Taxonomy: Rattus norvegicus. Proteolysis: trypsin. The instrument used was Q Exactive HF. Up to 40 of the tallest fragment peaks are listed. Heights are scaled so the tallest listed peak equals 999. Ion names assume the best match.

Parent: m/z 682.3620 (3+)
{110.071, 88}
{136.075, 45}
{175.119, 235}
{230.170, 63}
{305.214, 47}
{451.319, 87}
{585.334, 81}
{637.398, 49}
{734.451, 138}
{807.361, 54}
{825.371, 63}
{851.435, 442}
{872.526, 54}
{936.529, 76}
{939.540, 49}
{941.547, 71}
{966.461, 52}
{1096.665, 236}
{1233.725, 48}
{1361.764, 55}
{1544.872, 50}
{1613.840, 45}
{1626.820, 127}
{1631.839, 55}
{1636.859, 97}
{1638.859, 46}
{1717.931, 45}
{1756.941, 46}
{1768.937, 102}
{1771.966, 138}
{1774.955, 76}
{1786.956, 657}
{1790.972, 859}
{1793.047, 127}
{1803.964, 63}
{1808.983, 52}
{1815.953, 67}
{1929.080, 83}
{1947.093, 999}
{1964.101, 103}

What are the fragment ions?
m/z 851.435: y(7)-H3PO4
m/z 1096.665: b(4)
m/z 175.119: y(1)
m/z 110.071: imm. H
m/z 585.334: y(5)-H3PO4
m/z 966.461: y(8)-H3PO4
m/z 1544.872: b(8)-H3PO4
m/z 1233.725: b(5)
m/z 305.214: tag ion

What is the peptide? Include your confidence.
[+304.2071]-MK[+304.2071]LDHELS[+79.9663]LDR (very strong, 99%)

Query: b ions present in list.
b4 and b5.